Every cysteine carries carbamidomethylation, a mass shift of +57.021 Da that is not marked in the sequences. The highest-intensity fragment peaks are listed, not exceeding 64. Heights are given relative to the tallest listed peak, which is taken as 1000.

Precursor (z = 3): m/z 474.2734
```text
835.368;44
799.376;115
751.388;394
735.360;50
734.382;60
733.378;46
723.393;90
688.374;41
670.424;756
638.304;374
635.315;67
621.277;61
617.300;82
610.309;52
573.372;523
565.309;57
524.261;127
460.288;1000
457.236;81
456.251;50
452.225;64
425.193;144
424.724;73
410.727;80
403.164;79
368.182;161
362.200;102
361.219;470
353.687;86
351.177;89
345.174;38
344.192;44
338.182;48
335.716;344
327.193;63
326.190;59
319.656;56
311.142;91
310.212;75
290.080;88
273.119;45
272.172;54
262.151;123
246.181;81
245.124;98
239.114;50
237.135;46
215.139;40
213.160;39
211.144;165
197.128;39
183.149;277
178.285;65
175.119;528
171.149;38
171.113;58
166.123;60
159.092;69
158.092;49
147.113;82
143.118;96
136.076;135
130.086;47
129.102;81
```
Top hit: WTHVNIPLVVSR (near certain)
Modified residues: none
Mass error: -0.2 ppm
Bonds covered: 9 of 11
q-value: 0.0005
From protein: PTS system mannose-specific EIID component (manZ, P69807)
Position in protein: 207-218
Precursor neutral mass: 1419.798 Da
Residues the ladder does not order: W1-H3
Fragment ions: y(1)-NH3 at 158.092, imm. W at 159.092, y(1) at 175.119, internal IP-CO at 183.149, internal IP at 211.144, internal LV at 213.160, internal HV at 237.135, internal TH at 239.114, y(2)-NH3 at 245.124, y(2) at 262.151, internal PLV at 310.212, b(5)-NH3²⁺ at 311.142, b(5)²⁺ at 319.656, y(6)²⁺ at 335.716, internal THV at 338.182, y(3)-NH3 at 344.192, internal HVN at 351.177, y(3) at 361.219, b(7)²⁺ at 424.724, b(3) at 425.193, internal THVN at 452.225, y(4) at 460.288, b(4) at 524.261, y(5) at 573.372, a(5) at 610.309, b(5)-NH3 at 621.277, b(5) at 638.304, y(6) at 670.424, a(6) at 723.393, b(6)-H2O at 733.378, b(6) at 751.388

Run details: The biological source of the sample is Escherichia coli. Anti-FLAG pulldown with TEV elution; sulfo-SDA crosslinking (50-1000 µM) with UV stimulation at 365 nm; LysC/trypsin digestion; Superdex peptide SEC fractionation; nanoLC on 50 cm EASY-Spray C18; Orbitrap Fusion Lumos DDA with HCD; xiSEARCH. Experimental condition: run type: fraction series; strain: K12; material: affinity pull-down eluate from cell lysate; genotype: SPA-tagged rpoB; treatment: anti-FLAG pull-down, bait RpoB; extract: sulfo-SDA crosslinked tryptic peptides, peptide size exclusion fraction; fraction: SEC fraction 11. The proteins had been digested by trypsin. Acquisition was done on Orbitrap Fusion Lumos.